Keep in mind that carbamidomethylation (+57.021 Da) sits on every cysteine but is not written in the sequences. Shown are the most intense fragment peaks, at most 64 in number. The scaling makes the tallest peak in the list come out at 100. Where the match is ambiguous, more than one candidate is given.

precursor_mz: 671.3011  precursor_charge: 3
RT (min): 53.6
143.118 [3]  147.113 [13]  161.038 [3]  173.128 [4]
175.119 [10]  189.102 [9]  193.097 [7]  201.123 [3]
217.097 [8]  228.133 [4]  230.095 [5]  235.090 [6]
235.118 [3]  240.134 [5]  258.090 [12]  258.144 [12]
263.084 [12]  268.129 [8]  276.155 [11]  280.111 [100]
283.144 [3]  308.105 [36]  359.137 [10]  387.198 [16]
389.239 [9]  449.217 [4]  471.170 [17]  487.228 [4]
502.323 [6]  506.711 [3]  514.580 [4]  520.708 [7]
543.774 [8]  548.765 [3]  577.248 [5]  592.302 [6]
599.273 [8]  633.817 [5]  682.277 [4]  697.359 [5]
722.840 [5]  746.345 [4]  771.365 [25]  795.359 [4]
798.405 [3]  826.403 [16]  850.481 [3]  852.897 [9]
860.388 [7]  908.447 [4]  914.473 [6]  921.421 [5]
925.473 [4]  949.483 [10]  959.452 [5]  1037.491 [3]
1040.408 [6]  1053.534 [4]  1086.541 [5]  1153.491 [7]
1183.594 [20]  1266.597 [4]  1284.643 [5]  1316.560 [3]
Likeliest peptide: CFYPCTPHGCMVLLEK
Assignment confidence: 0.99
Monoisotopic mass: 2010.8824 Da
Precursor mass error: -0.5 ppm
Backbone bonds with an ion: 11 of 15
Protein match: Bifunctional protein FolD (folD, Q2RIB4)
Protein positions: 136-151
Organism: Moorella thermoacetica
Stretches of unproven order: C1-F2, G9-V12
Ion assignments:
143.118 [3](?)  147.113 [13](y(1))  161.038 [3](?)  173.128 [4](?)
175.119 [10](?)  189.102 [9](?)  193.097 [7](?)  201.123 [3](?)
217.097 [8](?)  228.133 [4](?)  230.095 [5](int PC-CO)  235.090 [6](?)
235.118 [3](int PH)  240.134 [5](?)  258.090 [12](int PC)  258.144 [12](y(2)-H2O)
263.084 [12](?)  268.129 [8](?)  276.155 [11](y(2))  280.111 [100](a(2))
283.144 [3](?)  308.105 [36](b(2))  359.137 [10](int PCT)  387.198 [16](?)
389.239 [9](y(3))  449.217 [4](?)  471.170 [17](b(3))  487.228 [4](?)
502.323 [6](y(4))  506.711 [3](?)  514.580 [4](y(13)(3+))  520.708 [7](?)
543.774 [8](y(9)(2+))  548.765 [3](?)  577.248 [5](?)  592.302 [6](y(10)(2+))
599.273 [8](?)  633.817 [5](y(11)-H2O(2+))  682.277 [4](int PHGCMV)  697.359 [5](?)
722.840 [5](y(12)(2+))  746.345 [4](?)  771.365 [25](y(13)(2+))  795.359 [4](?)
798.405 [3](?)  826.403 [16](?)  850.481 [3](?)  852.897 [9](y(14)(2+))
860.388 [7](?)  908.447 [4](?)  914.473 [6](?)  921.421 [5](?)
925.473 [4](?)  949.483 [10](y(8))  959.452 [5](?)  1037.491 [3](?)
1040.408 [6](?)  1053.534 [4](?)  1086.541 [5](y(9))  1153.491 [7](?)
1183.594 [20](y(10))  1266.597 [4](?)  1284.643 [5](y(11))  1316.560 [3](?)

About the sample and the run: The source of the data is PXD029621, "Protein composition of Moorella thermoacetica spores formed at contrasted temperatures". The origin of the sample is Moorella thermoacetica ATCC 39073. Conditions of this sample: strain: ATCC 39073; material: spores; treatment: sporulation at 55 °C; medium: meat liver agar; extract: total spore protein extract. Cleavage enzyme: trypsin. Mass spectrometer: Exactive Plus. Fragmentation method: HCD.